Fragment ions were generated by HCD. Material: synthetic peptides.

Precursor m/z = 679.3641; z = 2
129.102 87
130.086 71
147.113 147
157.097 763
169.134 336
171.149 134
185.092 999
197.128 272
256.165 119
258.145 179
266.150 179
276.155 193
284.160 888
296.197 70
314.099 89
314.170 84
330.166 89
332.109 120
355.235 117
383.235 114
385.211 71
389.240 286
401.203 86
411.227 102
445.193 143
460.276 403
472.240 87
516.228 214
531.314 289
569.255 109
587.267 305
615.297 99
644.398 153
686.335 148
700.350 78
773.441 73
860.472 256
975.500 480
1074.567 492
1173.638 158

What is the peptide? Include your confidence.
SPVVDSELAALEK
Estimated confidence: confident, 99%

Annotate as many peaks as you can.
147.113 = y1 | 276.155 = y2 | 389.240 = y3 | 460.276 = y4 | 531.314 = y5 | 644.398 = y6 | 773.441 = y7 | 860.472 = y8 | 975.500 = y9 | 1074.567 = y10 | 1173.638 = y11 | 185.092 = b2 | 284.160 = b3 | 129.102 = y1-H2O | 130.086 = y1-NH3 | 258.145 = y2-H2O | 266.150 = b3-H2O | 157.097 = a2 | 256.165 = a3 | 169.134 = internal PV-CO | 197.128 = internal PV | 296.197 = internal PVV | 314.099 = internal DSE-H2O | 314.170 = internal VVD | 330.166 = internal SEL | 332.109 = internal DSE | 385.211 = internal ELAA | 401.203 = internal VVDS | 411.227 = internal PVVD | 445.193 = internal DSEL

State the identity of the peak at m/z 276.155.
The signal at m/z 276.155 corresponds to y2, namely the last 2 residues (EK), charge 1+.

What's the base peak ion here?
Peak at m/z 185.092, assigned b2: the first 2 residues (SP), charge 1+.

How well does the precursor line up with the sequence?
Calculation gives m/z 679.3641, hence an error of 0.0 ppm.